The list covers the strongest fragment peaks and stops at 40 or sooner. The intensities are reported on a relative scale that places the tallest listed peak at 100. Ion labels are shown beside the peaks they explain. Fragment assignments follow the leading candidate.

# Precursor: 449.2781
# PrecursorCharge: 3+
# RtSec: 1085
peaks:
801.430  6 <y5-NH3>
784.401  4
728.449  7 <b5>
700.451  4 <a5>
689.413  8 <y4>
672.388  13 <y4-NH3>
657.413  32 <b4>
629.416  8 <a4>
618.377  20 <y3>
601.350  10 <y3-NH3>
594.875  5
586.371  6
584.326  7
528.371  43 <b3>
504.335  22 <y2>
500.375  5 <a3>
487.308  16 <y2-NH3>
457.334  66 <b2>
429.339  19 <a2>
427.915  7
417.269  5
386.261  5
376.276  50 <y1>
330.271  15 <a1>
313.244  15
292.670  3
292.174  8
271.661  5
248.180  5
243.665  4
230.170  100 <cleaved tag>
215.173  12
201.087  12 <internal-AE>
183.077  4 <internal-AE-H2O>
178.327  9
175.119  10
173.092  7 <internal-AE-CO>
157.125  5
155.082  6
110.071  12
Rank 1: K(+229.16)VAEANQK(+229.16)
How sure: 0.85
Other candidates: (+229.16)-KVAEANQK(+229.16) (prob. 0.10)
Positional isomers that this scan does not fully resolve.
Precursor mass error: -0.5 ppm
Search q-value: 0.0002
Protein: U4/U6 small nuclear ribonucleoprotein Prp31 (PRPF31, Q8WWY3)
Position in protein: 471-478
Protein's organism: Homo sapiens
Residues the ladder does not order: K1-V2

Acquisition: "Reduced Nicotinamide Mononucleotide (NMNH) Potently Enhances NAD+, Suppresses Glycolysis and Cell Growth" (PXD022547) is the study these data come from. The sample is from Homo sapiens. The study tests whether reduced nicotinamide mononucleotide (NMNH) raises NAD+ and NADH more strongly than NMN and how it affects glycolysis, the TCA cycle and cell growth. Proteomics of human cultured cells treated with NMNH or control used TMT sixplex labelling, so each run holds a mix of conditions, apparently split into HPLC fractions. Proteins were digested with trypsin. Instrument: Orbitrap Fusion Lumos (fragmentation by HCD).